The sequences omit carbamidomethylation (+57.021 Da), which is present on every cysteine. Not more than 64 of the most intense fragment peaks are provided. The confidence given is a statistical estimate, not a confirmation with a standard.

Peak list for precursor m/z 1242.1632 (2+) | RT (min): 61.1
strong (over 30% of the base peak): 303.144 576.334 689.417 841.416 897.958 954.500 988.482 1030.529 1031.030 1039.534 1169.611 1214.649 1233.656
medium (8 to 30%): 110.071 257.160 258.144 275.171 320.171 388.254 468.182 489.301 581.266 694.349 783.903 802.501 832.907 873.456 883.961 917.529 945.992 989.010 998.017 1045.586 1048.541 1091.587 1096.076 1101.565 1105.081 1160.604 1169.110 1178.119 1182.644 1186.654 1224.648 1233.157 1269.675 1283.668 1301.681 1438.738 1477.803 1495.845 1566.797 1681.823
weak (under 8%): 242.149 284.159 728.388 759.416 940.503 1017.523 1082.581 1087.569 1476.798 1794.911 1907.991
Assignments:
mz,ion
275.171,y2 +QK
388.254,y3 +I
489.301,y4 +T
576.334,y5 +S
689.417,y6 +L
802.501,y7 +I
917.529,y8 +D
1045.586,y9 +Q
1182.644,y10 +H
1269.675,y11 +S
1495.845,y13 +LI
1082.581,y19++
320.171,b2 +YR
759.416,b6
873.456,b7 +N
988.482,b8 +D
1101.565,b9 +L
1214.649,b10 +I
1301.681,b11 +S
1438.738,b12 +H
1566.797,b13 +Q
783.903,b13++
1681.823,b14 +D
841.416,b14++
1794.911,b15 +I
897.958,b15++
1907.991,b16 +L
954.500,b16++
998.017,b17++ +S
1048.541,b18++ +T
1105.081,b19++ +I
1169.110,b20++ +Q
257.160,y2-H2O
258.144,y2-NH3
303.144,b2-NH3
1283.668,b11-H2O
832.907,b14-NH3++
945.992,b16-NH3++
989.010,b17-H2O++
1039.534,b18-H2O++
1096.076,b19-H2O++
1160.604,b20-NH3++
1186.654,a10
1233.157,precursor-H2O++
1233.656,precursor-NH3++
242.149,int. IQ
468.182,int. SHQD
110.071,immonium H
1169.611,b20++ isotope
What it could be:
1. YRPQTLNDLISHQDILSTIQK - confident
Mods: none
Molecular formula: C109H179N31O35
Calculated monoisotopic mass: 2482.3180 Da
Precursor error: -2.5 ppm
Share of listed intensity explained: 83%
From protein: Replication factor C subunit 5 (RFC5, P40937)
Location: 26-46
Organism: Homo sapiens

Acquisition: Taxonomy: Homo sapiens. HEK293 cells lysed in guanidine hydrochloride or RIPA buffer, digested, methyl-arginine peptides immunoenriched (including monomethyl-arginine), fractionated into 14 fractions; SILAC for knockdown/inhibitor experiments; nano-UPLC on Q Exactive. Sample conditions: strain: HEK293; material: cells; extract: total proteome; method: SILAC labelling; fraction: 04. Peptides were produced with trypsin as the protease. How were the ions fragmented? By HCD.